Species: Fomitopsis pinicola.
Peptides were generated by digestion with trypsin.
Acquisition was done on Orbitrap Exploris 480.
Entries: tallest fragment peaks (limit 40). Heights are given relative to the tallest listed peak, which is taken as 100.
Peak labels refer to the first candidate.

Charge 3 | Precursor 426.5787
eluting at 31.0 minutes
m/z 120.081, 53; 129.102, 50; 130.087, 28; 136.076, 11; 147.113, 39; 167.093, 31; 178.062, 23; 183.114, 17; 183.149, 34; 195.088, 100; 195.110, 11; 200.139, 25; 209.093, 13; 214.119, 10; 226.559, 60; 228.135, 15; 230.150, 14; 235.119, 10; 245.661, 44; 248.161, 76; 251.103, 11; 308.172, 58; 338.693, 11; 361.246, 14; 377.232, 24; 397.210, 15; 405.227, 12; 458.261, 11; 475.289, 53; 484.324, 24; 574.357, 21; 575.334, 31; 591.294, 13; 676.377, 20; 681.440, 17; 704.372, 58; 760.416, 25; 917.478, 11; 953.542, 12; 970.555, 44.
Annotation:
- y1, 147.113
- y2, 248.161
- y3, 361.246
- y4, 475.289
- y5, 574.357
- y7, 760.416
- y9, 970.555
- b3, 308.172
- b4, 405.227
- b6, 575.334
- b7, 704.372
- b9, 917.478
- y1-H2O, 129.102
- y1-NH3, 130.087
- y2-H2O, 230.150
- y4-NH3, 458.261
- y9-NH3, 953.542
- a4, 377.232
- a7, 676.377
- int GH-CO, 167.093
- int GH, 195.088
- int NI-CO, 200.139
- int VN, 214.119
- int NI, 228.135
- int HP, 235.119
- int PLGE, 397.210
Top candidate: LGHPLGEVNITK
Estimated probability: 0.99
Calculated monoisotopic mass: 1276.7139 Da
Bonds covered: 9 of 11
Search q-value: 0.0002
Residues the ladder does not order: L1-H3